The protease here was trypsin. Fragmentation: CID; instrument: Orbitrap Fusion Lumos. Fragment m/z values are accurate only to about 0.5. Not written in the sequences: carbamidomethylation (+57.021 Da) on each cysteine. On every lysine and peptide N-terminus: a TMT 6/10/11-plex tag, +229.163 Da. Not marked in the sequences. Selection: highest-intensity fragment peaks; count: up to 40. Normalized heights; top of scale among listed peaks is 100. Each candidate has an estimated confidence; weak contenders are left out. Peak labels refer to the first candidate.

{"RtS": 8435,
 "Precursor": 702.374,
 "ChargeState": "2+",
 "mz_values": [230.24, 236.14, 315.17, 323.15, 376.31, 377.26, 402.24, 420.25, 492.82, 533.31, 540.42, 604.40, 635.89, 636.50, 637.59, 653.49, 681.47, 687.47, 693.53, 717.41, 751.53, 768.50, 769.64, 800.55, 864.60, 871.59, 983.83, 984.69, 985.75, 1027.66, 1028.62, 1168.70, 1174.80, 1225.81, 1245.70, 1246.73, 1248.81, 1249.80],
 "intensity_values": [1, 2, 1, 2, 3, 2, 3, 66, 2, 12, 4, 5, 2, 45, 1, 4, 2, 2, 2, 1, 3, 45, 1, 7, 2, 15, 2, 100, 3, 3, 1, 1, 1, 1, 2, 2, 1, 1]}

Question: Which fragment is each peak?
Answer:
| m/z | ion |
|---|---|
| 236.14 | y(2) |
| 323.15 | y(3) |
| 402.24 | y(4)-H2O |
| 420.25 | y(4) |
| 533.31 | y(5) |
| 604.40 | y(6) |
| 687.47 | b(4) |
| 693.53 | precursor-H2O²⁺ |
| 800.55 | b(5) |
| 871.59 | b(6) |
| 984.69 | b(7) |
| 985.75 | b(7)+i |
| 1225.81 | b(10) |

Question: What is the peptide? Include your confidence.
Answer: TDIQIALPSGC (99%)

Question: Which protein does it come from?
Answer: Deoxyuridine 5'-triphosphate nucleotidohydrolase, mitochondrial (DUT, P33316), residues 156 to 166.

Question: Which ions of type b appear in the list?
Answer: b4, b5, b6, b7 and b10.